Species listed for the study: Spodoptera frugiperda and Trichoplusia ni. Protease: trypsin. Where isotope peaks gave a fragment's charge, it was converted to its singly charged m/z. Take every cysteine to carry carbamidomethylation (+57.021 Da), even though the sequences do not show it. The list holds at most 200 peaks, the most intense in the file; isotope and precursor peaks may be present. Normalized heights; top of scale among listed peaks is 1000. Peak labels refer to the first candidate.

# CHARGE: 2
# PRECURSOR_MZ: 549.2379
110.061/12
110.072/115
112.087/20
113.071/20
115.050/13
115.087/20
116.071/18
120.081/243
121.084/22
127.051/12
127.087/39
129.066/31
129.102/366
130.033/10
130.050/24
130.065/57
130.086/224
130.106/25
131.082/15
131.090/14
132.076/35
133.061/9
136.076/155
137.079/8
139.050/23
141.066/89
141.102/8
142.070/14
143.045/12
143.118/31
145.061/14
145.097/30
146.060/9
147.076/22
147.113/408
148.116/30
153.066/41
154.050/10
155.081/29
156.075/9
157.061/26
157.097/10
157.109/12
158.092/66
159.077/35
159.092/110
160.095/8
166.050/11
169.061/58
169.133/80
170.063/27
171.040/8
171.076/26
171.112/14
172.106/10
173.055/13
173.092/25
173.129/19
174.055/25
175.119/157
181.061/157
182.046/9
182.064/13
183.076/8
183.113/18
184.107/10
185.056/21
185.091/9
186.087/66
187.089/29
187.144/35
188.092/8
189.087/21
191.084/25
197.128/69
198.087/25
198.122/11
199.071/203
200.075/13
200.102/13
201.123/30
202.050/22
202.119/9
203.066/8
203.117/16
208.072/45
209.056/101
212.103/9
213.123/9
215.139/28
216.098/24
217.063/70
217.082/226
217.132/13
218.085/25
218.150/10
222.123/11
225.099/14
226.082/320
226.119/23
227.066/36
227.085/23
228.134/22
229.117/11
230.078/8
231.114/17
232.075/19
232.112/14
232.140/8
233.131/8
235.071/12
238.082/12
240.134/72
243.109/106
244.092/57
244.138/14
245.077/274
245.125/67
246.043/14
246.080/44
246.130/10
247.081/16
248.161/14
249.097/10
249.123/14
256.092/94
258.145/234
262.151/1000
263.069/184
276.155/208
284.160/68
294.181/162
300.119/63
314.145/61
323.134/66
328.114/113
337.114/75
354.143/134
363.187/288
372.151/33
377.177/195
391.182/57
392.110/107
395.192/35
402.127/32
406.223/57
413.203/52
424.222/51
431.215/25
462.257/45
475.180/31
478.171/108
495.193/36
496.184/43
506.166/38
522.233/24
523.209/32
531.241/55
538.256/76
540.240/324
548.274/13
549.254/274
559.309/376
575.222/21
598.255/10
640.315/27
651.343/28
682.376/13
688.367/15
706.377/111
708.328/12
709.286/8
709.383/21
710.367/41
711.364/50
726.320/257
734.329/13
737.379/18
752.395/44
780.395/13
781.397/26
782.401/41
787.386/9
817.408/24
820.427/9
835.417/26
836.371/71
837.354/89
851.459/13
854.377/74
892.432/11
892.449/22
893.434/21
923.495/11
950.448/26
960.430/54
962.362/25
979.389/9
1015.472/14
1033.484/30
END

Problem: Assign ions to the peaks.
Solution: 112.087 [immonium R-NH3]; 136.076 [immonium Y]; 137.079 [immonium Y 13C]; 157.109 [y1-H2O]; 158.092 [y1-NH3]; 159.092 [immonium W]; 160.095 [immonium W 13C]; 175.119 [y1]; 216.098 [a2]; 226.082 [b2-H2O]; 227.066 [b2-NH3]; 227.085 [b2-H2O 13C]; 244.092 [b2]; 244.138 [y2-H2O]; 245.125 [y2-NH3]; 246.130 [y2-NH3 13C]; 262.151 [y2]; 354.143 [b3-H2O]; 372.151 [b3]; 377.177 [y3]; 522.233 [y4-H2O]; 523.209 [y4-NH3]; 540.240 [y4]; 709.286 [y5-NH3]; 726.320 [y5]; 836.371 [y6-H2O]; 837.354 [y6-NH3]; 854.377 [y6]

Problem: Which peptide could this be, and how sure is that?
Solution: {"ENQWYDSR": "99%"}

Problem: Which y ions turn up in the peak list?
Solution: y1, y2, y3, y4, y5 and y6.

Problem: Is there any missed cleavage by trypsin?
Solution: Count: 0.

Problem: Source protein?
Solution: Clathrin heavy chain (LOC118274453, A0A9R0EXF0, Spodoptera frugiperda), residues 903 to 910 (not unique: other genes encoding it, 2).